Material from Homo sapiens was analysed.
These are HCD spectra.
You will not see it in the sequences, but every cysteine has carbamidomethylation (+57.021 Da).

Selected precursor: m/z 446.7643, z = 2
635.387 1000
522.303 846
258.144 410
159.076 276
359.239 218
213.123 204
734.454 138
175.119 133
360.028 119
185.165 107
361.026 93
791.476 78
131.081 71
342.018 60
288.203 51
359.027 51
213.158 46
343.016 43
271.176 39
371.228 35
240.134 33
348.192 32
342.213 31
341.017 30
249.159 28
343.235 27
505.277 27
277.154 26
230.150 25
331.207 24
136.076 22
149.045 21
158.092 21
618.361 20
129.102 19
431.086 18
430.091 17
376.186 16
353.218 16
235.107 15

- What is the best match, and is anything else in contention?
  1. TGVLYALR - 99%

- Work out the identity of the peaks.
  131.08 -> a2; 136.08 -> imm(Y); 158.09 -> y1-NH3; 159.08 -> b2; 175.12 -> y1; 185.17 -> internal-VL-CO; 213.16 -> internal-VL; 230.15 -> a3; 235.11 -> internal-YA; 240.13 -> b3-H2O; 249.16 -> internal-LY-CO; 258.14 -> b3; 271.18 -> y2-NH3; 277.15 -> internal-LY; 288.20 -> y2; 342.21 -> y3-NH3; 343.24 -> a4; 348.19 -> internal-LYA; 353.22 -> b4-H2O; 359.24 -> y3; 371.23 -> b4; 505.28 -> y4-NH3; 522.30 -> y4; 618.36 -> y5-NH3; 635.39 -> y5; 734.45 -> y6; 791.48 -> y7

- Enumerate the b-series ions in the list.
  b2, b3 and b4.

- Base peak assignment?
  That's y5 at m/z 635.387, in other words the last 5 residues (LYALR), charge 1+.

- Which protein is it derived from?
  Protocadherin gamma-A1 (PCDHGA1, Q9Y5H4), residues 511 to 518; the same sequence is also encoded elsewhere (other genes: 4).

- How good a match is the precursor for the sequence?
  The error is -4.2 ppm, given a calculated m/z of 446.7662.